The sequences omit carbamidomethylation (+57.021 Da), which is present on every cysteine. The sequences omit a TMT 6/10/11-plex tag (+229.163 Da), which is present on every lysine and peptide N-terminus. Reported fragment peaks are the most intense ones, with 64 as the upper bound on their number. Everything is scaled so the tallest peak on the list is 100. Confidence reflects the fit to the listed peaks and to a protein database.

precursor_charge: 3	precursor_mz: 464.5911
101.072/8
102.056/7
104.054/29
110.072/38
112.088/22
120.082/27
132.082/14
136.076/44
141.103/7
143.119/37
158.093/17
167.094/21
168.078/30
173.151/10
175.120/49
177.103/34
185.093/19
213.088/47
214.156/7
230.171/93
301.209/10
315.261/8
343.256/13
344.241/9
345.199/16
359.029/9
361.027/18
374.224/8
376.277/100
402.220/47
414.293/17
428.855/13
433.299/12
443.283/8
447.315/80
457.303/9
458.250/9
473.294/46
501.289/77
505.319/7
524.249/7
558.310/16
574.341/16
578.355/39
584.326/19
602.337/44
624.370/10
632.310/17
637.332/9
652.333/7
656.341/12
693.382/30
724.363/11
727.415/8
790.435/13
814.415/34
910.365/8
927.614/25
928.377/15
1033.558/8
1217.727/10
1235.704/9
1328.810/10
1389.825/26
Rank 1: DGVTPDMAK (confident)
Mods: only the fixed ones
Formula: C54[13C]8H104N12[15N]2O19S
Calculated mass: 1390.7532 Da
Explained intensity: 47%
Cleavages seen: 8 of 8
From protein: Malic enzyme (NADP) (maeB, Q0KCX7)
Location: 536-544
Organism: Cupriavidus necator
Order not shown by the fragments: none
Annotated peaks: 376.277 = y1 | 447.315 = y2 | 578.355 = y3 | 693.382 = y4 | 790.435 = y5 | 345.199 = b1 | 402.220 = b2 | 501.289 = b3 | 602.337 = b4 | 814.415 = b6 | 584.326 = b4-H2O | 374.224 = a2 | 473.294 = a3 | 574.341 = a4 | 104.054 = imm(M) | 230.171 = intact tag

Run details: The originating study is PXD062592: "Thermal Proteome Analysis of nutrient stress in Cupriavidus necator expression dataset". Derived from Cupriavidus necator H16. Experimental condition: strain: H16; material: cells. The digestion used trypsin. The instrument used was Q Exactive. The software merged each recognised isotope cluster into one peak at charge 1.